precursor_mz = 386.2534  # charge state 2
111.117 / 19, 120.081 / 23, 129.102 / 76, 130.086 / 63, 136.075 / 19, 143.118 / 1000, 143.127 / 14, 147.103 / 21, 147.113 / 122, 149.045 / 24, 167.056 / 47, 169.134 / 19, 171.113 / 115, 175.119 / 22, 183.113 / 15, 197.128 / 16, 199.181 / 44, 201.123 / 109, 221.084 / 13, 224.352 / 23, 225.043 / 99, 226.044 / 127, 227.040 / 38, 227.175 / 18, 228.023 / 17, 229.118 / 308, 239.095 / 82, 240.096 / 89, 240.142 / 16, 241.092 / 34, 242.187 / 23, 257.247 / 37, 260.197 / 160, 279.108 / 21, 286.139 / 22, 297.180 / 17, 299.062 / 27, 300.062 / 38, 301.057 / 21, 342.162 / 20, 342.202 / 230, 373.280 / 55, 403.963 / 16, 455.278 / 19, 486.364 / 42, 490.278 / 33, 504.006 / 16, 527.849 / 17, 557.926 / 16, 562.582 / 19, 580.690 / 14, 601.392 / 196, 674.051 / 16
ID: GIDLLIK - confident
Modified residues: none
Chemical formula: C36H66N8O10
Error: +2.7 ppm
Share of listed intensity explained: 70%
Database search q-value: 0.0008
Protein match: Uncharacterized protein (CHLRE_12g509800v5, A8IKJ2)
Species: Chlamydomonas reinhardtii
Neutral mass: 770.492 Da
Assignments:
111.117 / 19 ?, 120.081 / 23 ?, 129.102 / 76 y1-H2O, 130.086 / 63 y1-NH3, 136.075 / 19 ?, 143.118 / 1000 a2, 143.127 / 14 ?, 147.103 / 21 ?, 147.113 / 122 y1, 149.045 / 24 ?, 167.056 / 47 ?, 169.134 / 19 ?, 171.113 / 115 b2, 175.119 / 22 ?, 183.113 / 15 ?, 197.128 / 16 ?, 199.181 / 44 int(LL-CO), 201.123 / 109 int(ID-CO), 221.084 / 13 ?, 224.352 / 23 ?, 225.043 / 99 ?, 226.044 / 127 ?, 227.040 / 38 ?, 227.175 / 18 int(LL), 228.023 / 17 ?, 229.118 / 308 int(ID), 239.095 / 82 ?, 240.096 / 89 ?, 240.142 / 16 ?, 241.092 / 34 ?, 242.187 / 23 y2-H2O, 257.247 / 37 ?, 260.197 / 160 y2, 279.108 / 21 ?, 286.139 / 22 b3, 297.180 / 17 ?, 299.062 / 27 ?, 300.062 / 38 ?, 301.057 / 21 ?, 342.162 / 20 ?, 342.202 / 230 int(IDL), 373.280 / 55 y3, 403.963 / 16 ?, 455.278 / 19 ?, 486.364 / 42 y4, 490.278 / 33 ?, 504.006 / 16 ?, 527.849 / 17 ?, 557.926 / 16 ?, 562.582 / 19 ?, 580.690 / 14 ?, 601.392 / 196 y5, 674.051 / 16 ?

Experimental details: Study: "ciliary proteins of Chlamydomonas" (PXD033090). Sample organism: Chlamydomonas reinhardtii. The proteins underwent trypsin digestion. Spectra were recorded on Q Exactive HF using HCD fragmentation.